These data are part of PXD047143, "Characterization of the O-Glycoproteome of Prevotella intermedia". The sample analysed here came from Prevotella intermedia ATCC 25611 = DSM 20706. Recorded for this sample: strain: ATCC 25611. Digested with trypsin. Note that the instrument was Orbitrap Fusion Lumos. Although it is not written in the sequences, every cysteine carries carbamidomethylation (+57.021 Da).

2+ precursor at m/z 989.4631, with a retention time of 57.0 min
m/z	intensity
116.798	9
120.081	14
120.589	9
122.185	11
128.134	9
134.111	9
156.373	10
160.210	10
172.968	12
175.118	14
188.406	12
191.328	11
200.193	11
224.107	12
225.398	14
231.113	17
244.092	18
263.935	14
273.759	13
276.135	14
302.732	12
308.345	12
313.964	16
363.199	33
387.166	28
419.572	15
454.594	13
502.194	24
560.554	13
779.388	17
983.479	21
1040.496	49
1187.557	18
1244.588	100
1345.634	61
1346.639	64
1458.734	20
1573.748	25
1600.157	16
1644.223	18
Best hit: EFQDLTGFGGFMWVSTR (confidence 99%)
Mods: none | Precursor error: +1.3 ppm | Matched intensity: 63% | Bonds covered: 10 of 16 | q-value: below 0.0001 | Order not shown by the fragments: E1-Q3, G10-F11, M12-V14, S15-T16
What each peak is:
120.081	immonium F
175.118	y1+
244.092	int QD
276.135	int FQ
363.199	y3+
387.166	b3-H2O+
502.194	b4-H2O+
779.388	y6+
983.479	y8+
1040.496	y9+
1187.557	y10+
1244.588	y11+
1345.634	y12+
1346.639	y12+ iso1
1458.734	y13+
1573.748	y14+